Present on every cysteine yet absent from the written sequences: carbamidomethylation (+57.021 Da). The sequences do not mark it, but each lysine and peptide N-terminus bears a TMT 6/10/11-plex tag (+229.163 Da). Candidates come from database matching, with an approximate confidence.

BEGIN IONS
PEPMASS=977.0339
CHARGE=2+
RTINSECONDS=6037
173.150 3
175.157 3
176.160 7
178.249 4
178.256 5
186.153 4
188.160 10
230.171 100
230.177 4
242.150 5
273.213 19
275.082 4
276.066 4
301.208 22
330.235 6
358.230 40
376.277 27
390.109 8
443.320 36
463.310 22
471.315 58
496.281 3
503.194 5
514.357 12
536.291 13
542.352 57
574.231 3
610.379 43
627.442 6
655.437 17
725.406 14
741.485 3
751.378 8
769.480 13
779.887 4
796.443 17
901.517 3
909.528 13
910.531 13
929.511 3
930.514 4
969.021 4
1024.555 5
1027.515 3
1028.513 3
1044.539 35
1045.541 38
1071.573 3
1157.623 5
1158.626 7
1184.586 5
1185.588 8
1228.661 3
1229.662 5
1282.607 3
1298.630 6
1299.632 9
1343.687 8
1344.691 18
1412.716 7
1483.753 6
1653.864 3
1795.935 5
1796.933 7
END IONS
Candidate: AGLALNCDIADFSK (very strong)
Elemental formula: C80[13C]8H143N19[15N]2O26S | Theoretical neutral mass: 1952.0443 Da | Mass error: +4.6 ppm | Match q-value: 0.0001 | Protein's organism: Desulfitobacterium hafniense | Neutral mass: 1952.053 Da | Order not fixed by the main ion series: none
Peaks accounted for: cleaved tag at 230.171, internal GLA at 242.150, a1 at 273.213, internal NC at 275.082, internal CD at 276.066, b1 at 301.208, a2 at 330.235, b2 at 358.230, y1 at 376.277, internal NCD at 390.109, a3 at 443.320, y2 at 463.310, b3 at 471.315, internal LNCD at 503.194, a4 at 514.357, b4 at 542.352, y3 at 610.379, a5 at 627.442, b5 at 655.437, y4 at 725.406, a6 at 741.485, b6 at 769.480, y5 at 796.443, a7 at 901.517, y6 at 909.528, y6 M+1 at 910.531, b7 at 929.511, b7 M+1 at 930.514, y7 at 1024.555, b8-NH3 at 1027.515, b8-NH3 M+1 at 1028.513, b8 at 1044.539, b8 M+1 at 1045.541, b9 at 1157.623, b9 M+1 at 1158.626, y8 at 1184.586, b10 at 1228.661, y9 at 1298.630, y9 M+1 at 1299.632, b11 at 1343.687

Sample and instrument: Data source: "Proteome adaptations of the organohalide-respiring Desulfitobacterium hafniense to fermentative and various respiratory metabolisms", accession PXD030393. Organism: Desulfitobacterium hafniense DCB-2. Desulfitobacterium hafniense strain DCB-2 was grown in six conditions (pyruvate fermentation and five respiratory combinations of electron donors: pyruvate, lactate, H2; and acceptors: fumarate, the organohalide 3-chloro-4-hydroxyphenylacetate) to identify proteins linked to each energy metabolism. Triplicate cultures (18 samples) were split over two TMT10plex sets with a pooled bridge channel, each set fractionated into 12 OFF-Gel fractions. Digestion: trypsin. Instrument: Orbitrap Fusion Lumos; fragmentation: HCD.